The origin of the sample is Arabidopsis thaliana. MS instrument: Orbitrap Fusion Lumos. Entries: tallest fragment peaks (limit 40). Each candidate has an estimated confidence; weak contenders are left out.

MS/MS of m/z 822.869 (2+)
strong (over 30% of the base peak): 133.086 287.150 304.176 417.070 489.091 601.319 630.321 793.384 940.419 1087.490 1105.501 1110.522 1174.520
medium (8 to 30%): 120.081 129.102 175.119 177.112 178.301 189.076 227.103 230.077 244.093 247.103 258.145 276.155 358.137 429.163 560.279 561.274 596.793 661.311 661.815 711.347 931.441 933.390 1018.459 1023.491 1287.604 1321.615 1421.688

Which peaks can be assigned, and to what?
120.081 is immonium F; 175.119 is y1; 230.077 is b3; 358.137 is b4; 630.321 is y6; 793.384 is y7; 940.419 is y8; 1023.491 is y9-CH4SO; 1087.490 is y9; 1110.522 is y10-CH4SO; 1174.520 is y10; 1287.604 is y11

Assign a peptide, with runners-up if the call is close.
* GGDQLSFM[+15.9949]YPSGVDR	99%

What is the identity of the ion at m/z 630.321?
Peak at m/z 630.321, assigned y6: the last 6 residues (PSGVDR), charge 1+.

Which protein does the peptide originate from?
Mitogen-activated protein kinase 8 (MPK8, Q9LM33), residues 449 to 463.

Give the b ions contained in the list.
b3 and b4.